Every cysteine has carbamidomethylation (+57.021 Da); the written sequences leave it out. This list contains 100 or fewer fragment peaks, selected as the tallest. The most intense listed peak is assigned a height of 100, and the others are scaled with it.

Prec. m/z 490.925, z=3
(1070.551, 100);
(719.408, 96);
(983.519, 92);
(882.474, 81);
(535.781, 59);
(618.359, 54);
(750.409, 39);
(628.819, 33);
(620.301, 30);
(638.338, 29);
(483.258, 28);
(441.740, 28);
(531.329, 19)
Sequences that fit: {"TLWSTYTSIKDR": "99%"}
Elemental formula: C66H103N17O21 | Calculated mass: 1469.7514 Da | Intensity explained: 90% | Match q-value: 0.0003 | Precursor neutral mass: 1469.753 Da | Order not fixed by the main ion series: T1-L2, I9-R12
Fragment annotation: y7²⁺ = 441.740, y8-H2O²⁺ = 483.258, y4 = 531.329, y9²⁺ = 535.781, y5 = 618.359, y10-NH3²⁺ = 620.301, y10²⁺ = 628.819, y6 = 719.408, y7 = 882.474, y8 = 983.519, y9 = 1070.551

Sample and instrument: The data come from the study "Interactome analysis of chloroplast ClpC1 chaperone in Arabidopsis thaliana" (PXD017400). The sample originates from Arabidopsis thaliana. Digested with trypsin. Run on Q Exactive.